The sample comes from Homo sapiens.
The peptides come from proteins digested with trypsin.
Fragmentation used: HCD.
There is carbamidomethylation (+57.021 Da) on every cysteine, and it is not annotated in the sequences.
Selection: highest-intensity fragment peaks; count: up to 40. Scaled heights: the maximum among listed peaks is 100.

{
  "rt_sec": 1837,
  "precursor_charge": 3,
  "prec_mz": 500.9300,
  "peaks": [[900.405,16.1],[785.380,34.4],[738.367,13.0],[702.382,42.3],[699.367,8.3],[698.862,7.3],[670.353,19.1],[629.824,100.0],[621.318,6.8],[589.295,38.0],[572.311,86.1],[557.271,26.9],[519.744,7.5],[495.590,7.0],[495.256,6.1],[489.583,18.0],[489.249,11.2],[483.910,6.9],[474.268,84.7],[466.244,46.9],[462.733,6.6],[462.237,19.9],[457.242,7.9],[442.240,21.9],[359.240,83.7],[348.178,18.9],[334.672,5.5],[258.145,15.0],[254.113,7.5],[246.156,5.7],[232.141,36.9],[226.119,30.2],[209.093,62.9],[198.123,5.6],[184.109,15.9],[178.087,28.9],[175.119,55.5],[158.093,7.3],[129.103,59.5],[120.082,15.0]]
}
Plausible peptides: {"NKDGRLDLN[Deamidated]DLAR": "99%"}
Molecular formula: C61H105N21O23 | Calculated monoisotopic mass: 1499.7692 Da | Precursor mass error: -0.7 ppm | Bond coverage: 8 of 12 | Protein: Secretagogin (SCGN, O76038)
Explained peaks: {"629.824": "y11^2", "572.311": "y10^2", "474.268": "y4", "359.240": "y3", "175.119": "y1", "702.382": "y6", "589.295": "y5", "226.119": "b2-NH3", "442.240": "DGRL internal", "457.242": "y4-NH3", "158.093": "y1-NH3", "495.590": "prec-NH3^3 iso1", "495.256": "prec-NH3^3", "246.156": "y2"}